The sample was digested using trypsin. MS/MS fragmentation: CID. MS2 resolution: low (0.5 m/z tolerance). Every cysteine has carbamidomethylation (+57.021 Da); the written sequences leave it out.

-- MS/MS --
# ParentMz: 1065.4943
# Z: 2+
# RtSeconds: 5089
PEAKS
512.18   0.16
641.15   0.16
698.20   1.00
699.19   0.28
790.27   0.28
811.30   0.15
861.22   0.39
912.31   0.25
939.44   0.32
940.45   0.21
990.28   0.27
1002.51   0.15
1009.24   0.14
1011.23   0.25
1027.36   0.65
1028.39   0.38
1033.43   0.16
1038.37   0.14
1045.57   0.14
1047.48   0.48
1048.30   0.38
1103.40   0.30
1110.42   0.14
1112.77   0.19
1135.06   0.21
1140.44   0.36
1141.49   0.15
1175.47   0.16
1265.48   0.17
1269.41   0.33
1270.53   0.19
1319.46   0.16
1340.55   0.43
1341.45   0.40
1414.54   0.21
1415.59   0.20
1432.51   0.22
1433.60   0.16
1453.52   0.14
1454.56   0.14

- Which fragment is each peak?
  512.18 (y(4)), 641.15 (y(5)), 698.20 (y(6)), 699.19 (y(6) iso1), 790.27 (b(7)), 811.30 (y(7)), 861.22 (b(8)), 912.31 (y(8)), 990.28 (b(9)), 1009.24 (y(9)-H2O), 1027.36 (y(9)), 1028.39 (y(9) iso1), 1103.40 (b(10)), 1140.44 (y(10)), 1141.49 (y(10) iso1), 1269.41 (y(11)), 1270.53 (y(11) iso1), 1319.46 (b(12)), 1340.55 (y(12)), 1341.45 (y(12) iso1), 1414.54 (b(13)-H2O), 1415.59 (b(13)-H2O iso1), 1432.51 (b(13)), 1433.60 (b(13) iso1), 1453.52 (y(13)), 1454.56 (y(13) iso1)

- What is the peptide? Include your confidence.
  - EAFEEAIAELDTLGEDSYK (confidence 99%)

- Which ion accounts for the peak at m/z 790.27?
  That peak, m/z 790.27, is b(7): the first 7 residues (EAFEEAI), charge 1+.

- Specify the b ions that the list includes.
  b7, b8, b9, b10, b12 and b13.

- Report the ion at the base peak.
  Peak m/z 698.20 -> y(6): the last 6 residues (GEDSYK), charge 1+.

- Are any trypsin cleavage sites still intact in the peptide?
  No, none.